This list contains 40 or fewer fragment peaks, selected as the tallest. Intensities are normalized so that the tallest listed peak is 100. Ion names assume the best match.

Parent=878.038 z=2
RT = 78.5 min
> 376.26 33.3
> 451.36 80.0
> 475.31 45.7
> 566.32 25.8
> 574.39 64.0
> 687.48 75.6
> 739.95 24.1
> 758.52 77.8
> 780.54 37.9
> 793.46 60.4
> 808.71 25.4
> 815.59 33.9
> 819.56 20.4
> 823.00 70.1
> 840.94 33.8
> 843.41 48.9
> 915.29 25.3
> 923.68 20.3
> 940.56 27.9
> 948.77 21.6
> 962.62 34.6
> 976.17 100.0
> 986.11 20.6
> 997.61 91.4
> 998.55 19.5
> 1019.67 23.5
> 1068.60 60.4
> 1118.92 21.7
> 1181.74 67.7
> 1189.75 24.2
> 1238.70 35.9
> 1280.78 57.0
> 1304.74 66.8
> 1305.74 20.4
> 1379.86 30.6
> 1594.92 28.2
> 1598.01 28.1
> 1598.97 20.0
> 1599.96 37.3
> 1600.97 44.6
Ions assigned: y1+ (451.36); y2+ (566.32); y5+ (793.46); y6+ (940.56); y7+ (997.61); y8+ (1068.60); y9+ (1181.74); y10+ (1280.78); y11+ (1379.86); b1+ (376.26); b2+ (475.31); b3+ (574.39); b4+ (687.48); b5+ (758.52); b6+ (815.59); b7+ (962.62); b8+ (1019.67); b10+ (1189.75); b11+ (1304.74); y7+ M+1 (998.55); b11+ M+1 (1305.74)
Leading candidate: [+304.2071]-AVVLAGFGGLN[+0.9840]K[+304.2071]
Confidence: 99%
Modified residues: a TMTpro tag on the N-terminus, deamidation on N11 and a TMTpro tag on K12 | Calculated mass: 1754.0588 Da | Backbone bonds with an ion: 10 of 11 | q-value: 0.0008 | From protein: Synaptic vesicle membrane protein VAT-1 homolog-like (VAT1L, Q9HCJ6) | Position in protein: 44-55 | Protein's organism: Homo sapiens

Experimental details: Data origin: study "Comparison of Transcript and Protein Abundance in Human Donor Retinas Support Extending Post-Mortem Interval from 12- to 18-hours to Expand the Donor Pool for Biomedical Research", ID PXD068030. The sample originates from Homo sapiens. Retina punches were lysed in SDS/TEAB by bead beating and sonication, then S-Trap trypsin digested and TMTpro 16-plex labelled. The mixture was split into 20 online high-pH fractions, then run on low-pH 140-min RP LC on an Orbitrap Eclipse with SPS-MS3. Experimental condition: material: retina (macular punch inferior to fovea); mixed in multiplex: post-mortem interval 12 h and 18 h, 7 donors; fraction: high pH fraction 34% acetonitrile. Digestion was done with trypsin. MS2 spectra: CID, acquired on Orbitrap Eclipse. Fragment m/z values are accurate only to about 0.5.